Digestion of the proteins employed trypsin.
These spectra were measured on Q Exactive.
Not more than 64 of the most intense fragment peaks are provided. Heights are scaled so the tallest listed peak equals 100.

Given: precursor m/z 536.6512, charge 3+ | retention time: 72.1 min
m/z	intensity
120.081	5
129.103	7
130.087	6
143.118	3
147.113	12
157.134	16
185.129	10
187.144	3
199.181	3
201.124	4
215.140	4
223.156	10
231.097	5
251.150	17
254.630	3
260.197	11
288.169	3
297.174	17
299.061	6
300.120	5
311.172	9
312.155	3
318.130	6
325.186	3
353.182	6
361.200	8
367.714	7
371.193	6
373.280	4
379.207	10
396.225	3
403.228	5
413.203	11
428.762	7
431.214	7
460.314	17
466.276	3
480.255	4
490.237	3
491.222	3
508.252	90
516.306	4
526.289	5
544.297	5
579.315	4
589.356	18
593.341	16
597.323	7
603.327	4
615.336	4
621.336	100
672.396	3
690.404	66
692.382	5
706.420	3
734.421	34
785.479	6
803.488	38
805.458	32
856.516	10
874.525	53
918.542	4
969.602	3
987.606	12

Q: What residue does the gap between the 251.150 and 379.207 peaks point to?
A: The spacing comes out at 128.057. That corresponds to glutamine (Q), residue mass 128.059.

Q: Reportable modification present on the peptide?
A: No modifications to list.

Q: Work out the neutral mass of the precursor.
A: From (m/z − 1.00728) × 3 we get 1606.932 Da.

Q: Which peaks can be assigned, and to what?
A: 147.113 -> y1 | 260.197 -> y2 | 373.280 -> y3 | 187.144 -> y3++ | 460.314 -> y4 | 589.356 -> y5 | 690.404 -> y6 | 803.488 -> y7 | 874.525 -> y8 | 987.606 -> y9 | 251.150 -> b2 | 379.207 -> b3 | 508.252 -> b4 | 254.630 -> b4++ | 621.336 -> b5 | 311.172 -> b5++ | 734.421 -> b6 | 367.714 -> b6++ | 805.458 -> b7 | 403.228 -> b7++ | 918.542 -> b8 | 129.103 -> y1-H2O | 130.087 -> y1-NH3 | 672.396 -> y6-H2O | 785.479 -> y7-H2O | 856.516 -> y8-H2O | 428.762 -> y8-H2O++ | 969.602 -> y9-H2O | 361.200 -> b3-H2O | 490.237 -> b4-H2O | 491.222 -> b4-NH3 | 603.327 -> b5-H2O | 223.156 -> a2 | 480.255 -> a4 | 593.341 -> a5 | 706.420 -> a6 | 157.134 -> IA-CO internal | 185.129 -> IA internal | 201.124 -> SL internal | 215.140 -> LT internal | 231.097 -> TE internal | 300.120 -> TES-H2O internal | 318.130 -> TES internal | 353.182 -> IQE-H2O internal | 371.193 -> IQE internal | 431.214 -> LTES internal

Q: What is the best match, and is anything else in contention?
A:
* HIQEIIALTESLIK 99%

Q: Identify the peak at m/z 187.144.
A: m/z 187.144 is identified as y3++, representing the last 3 residues (LIK), charge 2+.

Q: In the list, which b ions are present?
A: b2, b3, b4, b5, b6, b7 and b8.

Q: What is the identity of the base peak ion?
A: The peak at m/z 621.336 is assigned to b5, which represents the first 5 residues (HIQEI), charge 1+.

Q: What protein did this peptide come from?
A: Cysteine--tRNA ligase (cysS, Q7N0S5), residues 117 to 130.